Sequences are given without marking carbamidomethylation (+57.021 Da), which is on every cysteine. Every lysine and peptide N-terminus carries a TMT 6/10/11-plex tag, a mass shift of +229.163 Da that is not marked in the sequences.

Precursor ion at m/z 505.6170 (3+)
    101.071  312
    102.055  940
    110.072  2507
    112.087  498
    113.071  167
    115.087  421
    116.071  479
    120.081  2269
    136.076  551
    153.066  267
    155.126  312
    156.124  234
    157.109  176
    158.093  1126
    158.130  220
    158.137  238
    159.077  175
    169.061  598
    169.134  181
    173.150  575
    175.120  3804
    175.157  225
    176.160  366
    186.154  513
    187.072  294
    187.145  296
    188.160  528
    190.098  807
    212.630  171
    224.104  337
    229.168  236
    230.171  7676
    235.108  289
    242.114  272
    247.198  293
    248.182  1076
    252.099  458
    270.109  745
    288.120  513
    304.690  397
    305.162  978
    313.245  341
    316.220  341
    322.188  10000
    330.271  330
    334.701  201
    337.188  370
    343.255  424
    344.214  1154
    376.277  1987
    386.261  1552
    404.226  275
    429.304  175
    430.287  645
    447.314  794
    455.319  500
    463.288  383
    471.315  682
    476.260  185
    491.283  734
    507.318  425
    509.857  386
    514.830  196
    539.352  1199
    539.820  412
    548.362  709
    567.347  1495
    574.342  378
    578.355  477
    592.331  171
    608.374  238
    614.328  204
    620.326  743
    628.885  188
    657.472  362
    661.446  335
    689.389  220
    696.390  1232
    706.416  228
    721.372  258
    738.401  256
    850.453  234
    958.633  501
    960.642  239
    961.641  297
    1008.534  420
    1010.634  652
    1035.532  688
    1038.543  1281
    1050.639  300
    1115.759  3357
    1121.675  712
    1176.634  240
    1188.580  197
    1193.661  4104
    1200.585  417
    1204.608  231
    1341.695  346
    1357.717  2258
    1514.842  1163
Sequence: NFETKDFR
Confidence in the match: 0.99
Molecular formula: C63[13C]8H109N15[15N]2O19
Calculated mass: 1513.8295 Da
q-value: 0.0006
Protein's organism: Homo sapiens
Measured neutral mass: 1513.829 Da
Stretches of unproven order: none
Fragment annotation: y2 = 322.188 | cleaved tag = 230.171 | b6 = 1193.661 | y1 = 175.120 | Imm-F = 120.081 | precursor = 1514.842 | b1 = 344.214 | y1-NH3 = 158.093 | y2-NH3 = 305.162 | Imm-E = 102.055 | b3 = 620.326 | b2 = 491.283 | Imm-R-NH3 = 112.087 | b5++ = 539.820 | a2 = 463.288 | TKD internal = 574.342 | a1 = 316.220 | b4 = 721.372 | b6-NH3 = 1176.634 | y1-H2O = 157.109 | a3 = 592.331

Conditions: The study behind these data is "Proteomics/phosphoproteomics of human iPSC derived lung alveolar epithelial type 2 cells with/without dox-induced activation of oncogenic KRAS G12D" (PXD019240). Organism of origin: Homo sapiens. Experimental condition: strain: iPSC line with NKX2-1 GFP and SFTPC tdTomato reporters; material: iPSC-derived alveolar epithelial type 2 cells; genotype: doxycycline-inducible KRAS G12D in AAVS1; extract: whole proteome; tmt mix: doxycycline vs vehicle. The proteins had been digested by trypsin. Data were collected on Q Exactive HF-X. Peaks come from MaxQuant's processed lists, in which most multiply charged fragments are given as 1+.